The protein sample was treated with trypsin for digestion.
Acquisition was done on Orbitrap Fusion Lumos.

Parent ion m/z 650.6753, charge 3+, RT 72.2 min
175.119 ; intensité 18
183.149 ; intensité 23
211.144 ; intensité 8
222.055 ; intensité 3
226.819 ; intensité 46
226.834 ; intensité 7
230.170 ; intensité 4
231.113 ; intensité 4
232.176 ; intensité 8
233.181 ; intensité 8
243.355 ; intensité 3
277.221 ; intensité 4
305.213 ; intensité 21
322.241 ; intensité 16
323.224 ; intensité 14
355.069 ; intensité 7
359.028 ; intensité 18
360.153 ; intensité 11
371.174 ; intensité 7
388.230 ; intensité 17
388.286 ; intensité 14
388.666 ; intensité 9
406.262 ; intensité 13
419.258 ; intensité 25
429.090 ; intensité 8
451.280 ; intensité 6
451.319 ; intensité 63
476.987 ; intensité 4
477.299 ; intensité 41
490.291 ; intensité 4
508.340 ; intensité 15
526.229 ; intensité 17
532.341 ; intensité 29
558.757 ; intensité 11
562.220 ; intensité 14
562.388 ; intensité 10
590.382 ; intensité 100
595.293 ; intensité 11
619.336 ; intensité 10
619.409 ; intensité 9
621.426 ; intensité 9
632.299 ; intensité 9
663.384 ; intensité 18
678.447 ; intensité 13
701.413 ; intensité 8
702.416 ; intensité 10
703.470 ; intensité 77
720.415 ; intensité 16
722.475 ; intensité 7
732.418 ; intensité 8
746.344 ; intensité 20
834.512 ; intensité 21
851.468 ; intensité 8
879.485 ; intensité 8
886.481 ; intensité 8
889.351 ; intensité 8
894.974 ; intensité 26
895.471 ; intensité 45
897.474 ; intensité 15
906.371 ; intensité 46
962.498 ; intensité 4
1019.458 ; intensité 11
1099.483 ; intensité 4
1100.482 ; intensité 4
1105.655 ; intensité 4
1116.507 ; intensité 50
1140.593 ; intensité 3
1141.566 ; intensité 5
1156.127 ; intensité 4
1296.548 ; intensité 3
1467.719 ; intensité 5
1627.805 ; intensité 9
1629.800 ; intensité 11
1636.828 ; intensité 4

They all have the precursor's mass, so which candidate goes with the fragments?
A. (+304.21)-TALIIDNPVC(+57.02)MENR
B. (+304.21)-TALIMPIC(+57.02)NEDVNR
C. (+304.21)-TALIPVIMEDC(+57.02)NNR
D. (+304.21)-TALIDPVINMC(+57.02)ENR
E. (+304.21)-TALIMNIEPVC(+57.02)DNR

B

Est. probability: 0.99
Fragment assignments: 590.382 [b3+]; 703.470 [b4+]; 1116.507 [y9+]; 906.371 [y7+]; 477.299 [b2+]; 834.512 [b5+]; 305.213 [intact tag]; 746.344 [y6+]; 175.119 [y1+]; 388.230 [y3+]; 406.262 [b1+]; 558.757 [y9++]; 1019.458 [y8+]; 562.388 [a3+]; 632.299 [y5+]; 889.351 [y7-NH3+]; 371.174 [int PIC(+57.02)]; 1100.482 [y9-NH3+ isotope]; 1099.483 [y9-NH3+]